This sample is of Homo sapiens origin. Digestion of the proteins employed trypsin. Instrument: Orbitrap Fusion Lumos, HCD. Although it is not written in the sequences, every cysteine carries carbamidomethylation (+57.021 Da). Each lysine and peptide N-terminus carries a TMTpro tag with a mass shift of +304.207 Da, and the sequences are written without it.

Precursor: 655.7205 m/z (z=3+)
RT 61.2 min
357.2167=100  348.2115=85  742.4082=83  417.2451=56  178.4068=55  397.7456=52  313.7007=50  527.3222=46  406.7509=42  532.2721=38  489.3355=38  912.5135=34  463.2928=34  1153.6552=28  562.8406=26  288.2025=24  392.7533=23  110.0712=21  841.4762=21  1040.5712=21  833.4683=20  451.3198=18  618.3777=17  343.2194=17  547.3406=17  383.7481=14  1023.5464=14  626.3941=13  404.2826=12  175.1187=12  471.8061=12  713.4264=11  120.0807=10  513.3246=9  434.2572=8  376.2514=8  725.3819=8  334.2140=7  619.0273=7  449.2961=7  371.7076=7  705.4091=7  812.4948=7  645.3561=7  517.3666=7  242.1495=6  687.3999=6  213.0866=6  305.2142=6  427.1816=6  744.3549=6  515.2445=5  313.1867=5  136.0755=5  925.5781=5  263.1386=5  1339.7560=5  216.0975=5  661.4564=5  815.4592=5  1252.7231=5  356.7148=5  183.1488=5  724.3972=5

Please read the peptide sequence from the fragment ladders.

The neutral mass calculated from the precursor m/z 655.7205 and charge 3+ is 1964.140 Da.

Take water plus a proton (19.018) as the start and read the y series from the C-terminus:
y1 175.1187: +156.1009 = R
y2 288.2025: +113.0838 = L/I
y3 417.2451: +129.0426 = E
y4 532.2721: +115.0270 = tentatively D
y5 645.3561: +113.0840 = L/I
y6 742.4082: +97.0521 = P
y7 841.4762: +99.0680 = V
y8 912.5135: +71.0373 = A
y9 1040.5712: +128.0577 = Q
y10 1153.6552: +113.0840 = L/I
y11 1252.7231: +99.0679 = V
y12 1339.7560: +87.0329 = S
The whole peptide (MH+) lies 625.39 above the last y ion, matching a gap, not read here

For the b series, read from the N-terminus and start from a proton (1.007):
b1 376.2514: +375.2441 = A with the terminal +304.21
b2 489.3355: +113.0841 = L/I
b3 626.3941: +137.0586 = H
b4 713.4264: +87.0323 = S
b5 812.4948: +99.0684 = V
b6 925.5781: +113.0833 = L/I

That gives ALHSVLQAVPL[115.0270 Da]ELR; these steps do not settle the rest. Mass does not tell L from I, so L stands for either.

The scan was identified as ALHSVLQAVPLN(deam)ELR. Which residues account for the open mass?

N(deam) accounts for the 115.0270 gap (calc. 115.027).
Whole peptide: calculated 1964.138 Da, measured 1964.140.

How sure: secure
Fragment assignments: immonium H at 110.0712; y1 at 175.1187; int(LQ) at 242.1495; y2 at 288.2025; tag ion at 305.2142; int(LQA) at 313.1867; b3^2 at 313.7007; b4-H2O^2 at 348.2115; b4^2 at 357.2167; y6^2 at 371.7076; b1 at 376.2514; b5-H2O^2 at 397.7456; b5^2 at 406.7509; y3 at 417.2451; b6^2 at 463.2928; b2 at 489.3355; y4-NH3 at 515.2445; b7^2 at 527.3222; y4 at 532.2721; b8^2 at 562.8406; b3 at 626.3941; y5 at 645.3561; b4 at 713.4264; y6-H2O at 724.3972; y6-NH3 at 725.3819; y6 at 742.4082; b5 at 812.4948; y7 at 841.4762; y8 at 912.5135; b6 at 925.5781; y9-NH3 at 1023.5464; y9 at 1040.5712; y10 at 1153.6552; y11 at 1252.7231; y12 at 1339.7560